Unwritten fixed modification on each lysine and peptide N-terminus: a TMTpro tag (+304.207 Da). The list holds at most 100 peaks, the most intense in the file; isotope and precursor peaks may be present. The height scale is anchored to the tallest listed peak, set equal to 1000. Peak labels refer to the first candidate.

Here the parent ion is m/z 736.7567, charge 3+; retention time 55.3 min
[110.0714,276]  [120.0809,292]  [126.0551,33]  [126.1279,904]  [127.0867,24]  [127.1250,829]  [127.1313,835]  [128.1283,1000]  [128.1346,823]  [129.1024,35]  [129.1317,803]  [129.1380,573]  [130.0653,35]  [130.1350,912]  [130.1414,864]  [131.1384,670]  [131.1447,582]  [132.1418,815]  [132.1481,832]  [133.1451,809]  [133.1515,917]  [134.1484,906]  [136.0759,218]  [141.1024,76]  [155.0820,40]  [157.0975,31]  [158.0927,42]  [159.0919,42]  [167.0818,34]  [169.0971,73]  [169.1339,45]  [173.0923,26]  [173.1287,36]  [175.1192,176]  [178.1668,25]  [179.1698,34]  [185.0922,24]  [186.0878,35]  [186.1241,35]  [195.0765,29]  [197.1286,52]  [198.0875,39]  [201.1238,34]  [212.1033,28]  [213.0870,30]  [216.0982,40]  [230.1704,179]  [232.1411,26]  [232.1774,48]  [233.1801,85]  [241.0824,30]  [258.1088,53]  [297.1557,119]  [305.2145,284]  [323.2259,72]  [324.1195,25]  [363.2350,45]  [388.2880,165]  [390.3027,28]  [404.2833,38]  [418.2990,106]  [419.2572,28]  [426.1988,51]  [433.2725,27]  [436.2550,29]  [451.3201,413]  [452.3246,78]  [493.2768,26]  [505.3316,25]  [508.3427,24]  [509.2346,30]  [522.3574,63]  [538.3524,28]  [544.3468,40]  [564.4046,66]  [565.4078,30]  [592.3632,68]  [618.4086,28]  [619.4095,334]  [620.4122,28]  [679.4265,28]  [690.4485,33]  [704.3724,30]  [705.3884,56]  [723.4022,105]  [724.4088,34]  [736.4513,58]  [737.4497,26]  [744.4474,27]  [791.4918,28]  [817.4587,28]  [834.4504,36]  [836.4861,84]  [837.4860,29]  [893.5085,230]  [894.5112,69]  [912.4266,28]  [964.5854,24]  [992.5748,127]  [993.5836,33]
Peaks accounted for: 451.3201 y1, 522.3574 y2, 619.4095 y3, 690.4485 y4, 791.4918 y5, 418.2990 b1, 505.3316 b2, 592.3632 b3, 723.4022 b4, 836.4861 b5, 893.5085 b6, 992.5748 b7, 705.3884 b4-H2O, 390.3027 a1, 964.5854 a7, 297.1557 internal-PAQ, 426.1988 internal-PAQE, 305.2145 intact tag, 126.1279 reporter ion, 127.1250 reporter ion, 127.1313 reporter ion, 128.1283 reporter ion, 128.1346 reporter ion, 129.1317 reporter ion, 129.1380 reporter ion, 130.1350 reporter ion, 130.1414 reporter ion, 131.1384 reporter ion, 131.1447 reporter ion, 132.1418 reporter ion, 132.1481 reporter ion, 133.1451 reporter ion, 133.1515 reporter ion, 134.1484 reporter ion, 452.3246 y1 isotope, 620.4122 y3 isotope, 724.4088 b4 isotope, 837.4860 b5 isotope, 894.5112 b6 isotope, 993.5836 b7 isotope
Ranked matches:
  LSSMLGVPAQETAPAK, probability 99%
Formula: C85[13C]14H168N20[15N]4O29S | Matched intensity: 82% | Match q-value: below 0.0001 | Protein match: Thiamine-triphosphatase (THTPA, Q9BU02) | Neutral mass: 2207.248 Da | Stretches of unproven order: P8-E11

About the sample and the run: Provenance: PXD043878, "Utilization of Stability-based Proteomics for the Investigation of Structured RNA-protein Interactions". organism=Homo sapiens. Sample conditions: strain: LNCaP; material: nuclear lysate. Peptides were produced with trypsin as the protease. For these measurements the instrument was Orbitrap Exploris 480 and fragmentation was done by HCD.